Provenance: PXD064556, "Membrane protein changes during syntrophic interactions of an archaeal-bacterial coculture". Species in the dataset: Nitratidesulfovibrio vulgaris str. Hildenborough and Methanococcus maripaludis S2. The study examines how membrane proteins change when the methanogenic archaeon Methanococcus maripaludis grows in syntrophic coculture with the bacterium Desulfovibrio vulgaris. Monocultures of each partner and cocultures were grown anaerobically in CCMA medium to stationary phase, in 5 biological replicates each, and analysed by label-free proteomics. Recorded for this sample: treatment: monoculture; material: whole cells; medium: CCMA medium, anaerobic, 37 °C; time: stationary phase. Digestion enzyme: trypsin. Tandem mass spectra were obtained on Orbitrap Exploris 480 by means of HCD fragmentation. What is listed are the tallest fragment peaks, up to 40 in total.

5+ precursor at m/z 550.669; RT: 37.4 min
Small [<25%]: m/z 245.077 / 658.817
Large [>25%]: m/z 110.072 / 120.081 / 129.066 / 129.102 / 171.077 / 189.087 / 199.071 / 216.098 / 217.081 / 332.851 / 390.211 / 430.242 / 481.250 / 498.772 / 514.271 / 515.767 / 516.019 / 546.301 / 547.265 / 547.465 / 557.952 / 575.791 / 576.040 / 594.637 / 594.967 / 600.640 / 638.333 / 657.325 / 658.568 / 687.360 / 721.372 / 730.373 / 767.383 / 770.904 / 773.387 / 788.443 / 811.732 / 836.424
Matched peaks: y4 at 390.211, y6 at 546.301, y9 at 788.443, y10 2+ at 430.242, y11 2+ at 498.772, y11 3+ at 332.851, y14 2+ at 657.325, y15 2+ at 721.372, y15 3+ at 481.250, y16 2+ at 770.904, y16 3+ at 514.271, y17 2+ at 836.424, y17 3+ at 557.952, y18 3+ at 600.640, y19 3+ at 638.333, y20 3+ at 687.360, y21 3+ at 730.373, y22 3+ at 773.387, y23 3+ at 811.732, b2 at 216.098, b2-NH3 at 199.071, p-NH3 5+ at 547.265, int. AG at 129.066, int. TD-CO at 189.087, int. TD at 217.081, int. DE at 245.077, H immonium at 110.072, F immonium at 120.081, p-NH3 5+ 13C at 547.465
Top hit: TNTDEEFLQMVKDAMHAGGKGVASGR, near certain, 99%
Formula: C114H185N35O40S2
Theoretical neutral mass: 2748.2959 Da
Backbone bonds with an ion: 16 of 25
Source protein: 2-amino-3,7-dideoxy-D-threo-hept-6-ulosonate synthase (aroA', Q6LZE3)
Protein's organism: Methanococcus maripaludis
Measured neutral mass: 2748.309 Da
Residues whose order the peaks leave open: T1-N2, D13-M15, G18-K20, G21-V22, A23-R26